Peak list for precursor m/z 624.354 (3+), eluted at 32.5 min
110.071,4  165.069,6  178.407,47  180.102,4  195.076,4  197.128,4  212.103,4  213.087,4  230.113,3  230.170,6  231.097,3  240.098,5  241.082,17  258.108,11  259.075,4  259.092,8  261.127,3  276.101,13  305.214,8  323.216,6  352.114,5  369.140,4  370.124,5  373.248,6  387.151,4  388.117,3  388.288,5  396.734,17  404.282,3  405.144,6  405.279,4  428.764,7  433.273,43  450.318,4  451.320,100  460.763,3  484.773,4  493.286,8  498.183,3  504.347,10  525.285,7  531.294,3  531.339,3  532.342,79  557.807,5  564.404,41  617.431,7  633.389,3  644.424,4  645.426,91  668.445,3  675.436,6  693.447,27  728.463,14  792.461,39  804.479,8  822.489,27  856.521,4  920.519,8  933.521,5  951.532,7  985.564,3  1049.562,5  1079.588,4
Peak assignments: 451.32 is y1 | 564.40 is y2 | 693.45 is y3 | 822.49 is y4 | 951.53 is y5 | 1079.59 is y6 | 433.27 is b1 | 532.34 is b2 | 645.43 is b3 | 792.46 is b4 | 920.52 is b5 | 1049.56 is b6 | 675.44 is y3-18 | 804.48 is y4-18 | 933.52 is y5-18 | 531.29 is y6-18^2 | 728.46 is b4-64 | 856.52 is b5-64 | 985.56 is b6-64 | 405.28 is a1 | 504.35 is a2 | 617.43 is a3 | 230.11 is internal QE-28 | 231.10 is internal EE-28 | 240.10 is internal QE-18 | 241.08 is internal EE-18 | 258.11 is internal QE | 259.09 is internal EE | 261.13 is internal LM[Oxidation] | 276.10 is internal M[Oxidation]Q | 369.14 is internal QEE-18 | 387.15 is internal QEE | 405.14 is internal M[Oxidation]QE | 305.21 is tag ion
Matches:
1) [TMTpro]-QVLM[Oxidation]QEEEIK[TMTpro]	0.99
PTMs: a TMTpro tag on the N-terminus, oxidation on M4 and a TMTpro tag on K10
Calculated mass: 1870.0367 Da
Protein match: Pericentrin (PCNT, O95613)
Location: 1556-1565
Protein's organism: Homo sapiens
Precursor neutral mass: 1870.040 Da
Order not fixed by the main ion series: none

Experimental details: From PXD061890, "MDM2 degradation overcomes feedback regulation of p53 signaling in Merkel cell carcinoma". The sample originates from Homo sapiens. The digestion used trypsin. MS2 spectra: HCD, acquired on Orbitrap Fusion Lumos.